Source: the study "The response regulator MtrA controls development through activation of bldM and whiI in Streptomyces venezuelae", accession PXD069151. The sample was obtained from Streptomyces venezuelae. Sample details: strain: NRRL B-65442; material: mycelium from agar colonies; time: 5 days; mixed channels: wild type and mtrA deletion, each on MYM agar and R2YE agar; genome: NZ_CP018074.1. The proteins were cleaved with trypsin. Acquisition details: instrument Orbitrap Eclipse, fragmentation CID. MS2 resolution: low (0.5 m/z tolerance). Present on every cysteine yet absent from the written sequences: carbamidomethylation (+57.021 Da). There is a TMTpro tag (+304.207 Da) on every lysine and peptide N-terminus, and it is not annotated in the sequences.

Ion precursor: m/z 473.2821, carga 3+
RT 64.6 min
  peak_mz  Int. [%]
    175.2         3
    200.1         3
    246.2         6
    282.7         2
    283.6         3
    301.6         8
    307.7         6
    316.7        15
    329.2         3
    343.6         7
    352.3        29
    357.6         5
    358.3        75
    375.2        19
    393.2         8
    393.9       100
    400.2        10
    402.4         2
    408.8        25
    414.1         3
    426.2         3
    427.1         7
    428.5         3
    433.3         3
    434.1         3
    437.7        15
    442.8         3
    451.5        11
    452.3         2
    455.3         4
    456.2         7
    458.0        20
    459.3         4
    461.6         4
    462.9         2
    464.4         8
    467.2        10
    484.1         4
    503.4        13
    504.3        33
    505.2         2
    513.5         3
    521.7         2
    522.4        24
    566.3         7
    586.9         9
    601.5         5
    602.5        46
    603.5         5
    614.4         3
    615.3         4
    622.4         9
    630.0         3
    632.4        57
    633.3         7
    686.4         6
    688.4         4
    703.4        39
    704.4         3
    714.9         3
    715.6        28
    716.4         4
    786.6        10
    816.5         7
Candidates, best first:
1) VVVLAQEEAR (prob. 0.99)
Modified residues: only the fixed ones | Formula: C56[13C]7H109N15[15N]2O19 | Explained intensity: 75% | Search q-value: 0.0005 | Order taken from the database: V1-V2
Peak assignments:
175.2  y(1)
246.2  y(2)
316.7  y(5)^2+
352.3  y(6)^2+
358.3  b(4)^2+ or y(3)-NH3
375.2  y(3)
393.9  b(5)^2+
408.8  y(7)^2+
458.0  b(6)^2+
503.4  b(2)
504.3  y(4)
505.2  y(4) M+1
522.4  b(7)^2+
586.9  b(8)^2+
602.5  b(3)
603.5  b(3) M+1
622.4  b(9)^2+
632.4  y(5)
633.3  y(5) M+1
703.4  y(6)
704.4  y(6) M+1
715.6  b(4)
716.4  b(4) M+1
786.6  b(5)
816.5  y(7)